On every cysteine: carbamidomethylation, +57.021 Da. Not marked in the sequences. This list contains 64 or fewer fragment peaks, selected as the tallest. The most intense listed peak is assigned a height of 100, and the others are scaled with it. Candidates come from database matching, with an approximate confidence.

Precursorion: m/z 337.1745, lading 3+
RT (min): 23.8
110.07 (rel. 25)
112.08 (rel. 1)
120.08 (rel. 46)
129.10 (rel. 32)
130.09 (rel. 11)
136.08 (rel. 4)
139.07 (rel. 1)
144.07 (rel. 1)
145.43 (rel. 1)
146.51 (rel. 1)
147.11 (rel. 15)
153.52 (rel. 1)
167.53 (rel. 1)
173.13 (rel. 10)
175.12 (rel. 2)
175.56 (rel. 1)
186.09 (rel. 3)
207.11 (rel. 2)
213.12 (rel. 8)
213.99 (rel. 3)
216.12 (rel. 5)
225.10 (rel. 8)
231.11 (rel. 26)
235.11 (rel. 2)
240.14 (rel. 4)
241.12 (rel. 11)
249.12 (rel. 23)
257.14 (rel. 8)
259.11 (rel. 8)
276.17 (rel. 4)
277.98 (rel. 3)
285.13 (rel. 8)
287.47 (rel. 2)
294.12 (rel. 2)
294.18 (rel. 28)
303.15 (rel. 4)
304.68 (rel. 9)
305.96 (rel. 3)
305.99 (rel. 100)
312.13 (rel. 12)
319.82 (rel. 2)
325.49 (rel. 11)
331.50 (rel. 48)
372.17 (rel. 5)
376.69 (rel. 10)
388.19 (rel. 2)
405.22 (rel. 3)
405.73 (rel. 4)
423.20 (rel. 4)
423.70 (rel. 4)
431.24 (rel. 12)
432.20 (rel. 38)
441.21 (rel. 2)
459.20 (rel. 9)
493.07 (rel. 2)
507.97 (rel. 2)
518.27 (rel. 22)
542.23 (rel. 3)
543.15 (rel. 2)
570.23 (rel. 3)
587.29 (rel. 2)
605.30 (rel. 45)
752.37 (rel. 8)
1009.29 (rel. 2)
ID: KEFSSHFK, 99%
Modified residues: none
Calculated mass: 1008.5029 Da
Cleavages seen: 7 of 7
Taxon: Homo sapiens
Neutral mass: 1008.502 Da
Fragment annotation: 110.07 is immonium H, 120.08 is immonium F, 129.10 is y1-18, 130.09 is y1-17, 147.11 is y1, 207.11 is internal FS-28, 216.12 is y3(2+), 225.10 is internal SH, 235.11 is internal FS, 240.14 is b2-18, 241.12 is b2-17, 257.14 is internal HF-28, 276.17 is y2-18, 285.13 is internal HF, 294.18 is y2, 303.15 is y5(2+), 312.13 is internal SSH, 331.50 is precursor-17(3+), 372.17 is internal SHF, 376.69 is y6(2+), 388.19 is b3-17, 405.22 is b3, 423.20 is b7-18(2+), 423.70 is b7-17(2+), 431.24 is y3, 432.20 is b7(2+), 441.21 is y7(2+), 459.20 is internal FSSH, 518.27 is y4, 587.29 is y5-18, 605.30 is y5, 752.37 is y6

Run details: Organism of origin: Homo sapiens. The peptides come from proteins digested with trypsin. The peptide ions were fragmented by HCD.